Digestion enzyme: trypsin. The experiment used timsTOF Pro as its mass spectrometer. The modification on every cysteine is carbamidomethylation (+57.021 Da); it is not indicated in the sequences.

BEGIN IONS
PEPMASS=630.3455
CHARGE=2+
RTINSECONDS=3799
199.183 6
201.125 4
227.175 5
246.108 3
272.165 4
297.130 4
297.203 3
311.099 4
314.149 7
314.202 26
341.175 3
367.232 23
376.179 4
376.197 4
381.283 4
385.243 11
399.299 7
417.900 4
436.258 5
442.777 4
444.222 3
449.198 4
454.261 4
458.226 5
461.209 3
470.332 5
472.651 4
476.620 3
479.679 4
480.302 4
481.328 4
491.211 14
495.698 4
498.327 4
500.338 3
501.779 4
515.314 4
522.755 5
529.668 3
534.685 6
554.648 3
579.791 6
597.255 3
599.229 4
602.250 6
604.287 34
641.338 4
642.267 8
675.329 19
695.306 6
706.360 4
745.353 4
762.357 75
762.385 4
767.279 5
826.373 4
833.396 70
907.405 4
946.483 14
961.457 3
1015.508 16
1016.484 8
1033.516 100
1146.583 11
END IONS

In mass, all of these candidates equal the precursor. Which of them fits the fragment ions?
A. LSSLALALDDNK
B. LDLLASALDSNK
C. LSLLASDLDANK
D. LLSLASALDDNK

LLSLASALDDNK, choice D.

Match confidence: confident, 99%
Peaks accounted for: {"a2": 199.18, "b2": 227.18, "b3": 314.20, "y3": 376.18, "internal LSLA": 385.24, "a5": 470.33, "y4": 491.21, "b5": 498.33, "y5": 604.29, "y6": 675.33, "y7": 762.36, "y8": 833.40, "y9": 946.48, "y10-H2O": 1015.51, "y10-NH3": 1016.48, "y10": 1033.52, "y11": 1146.58}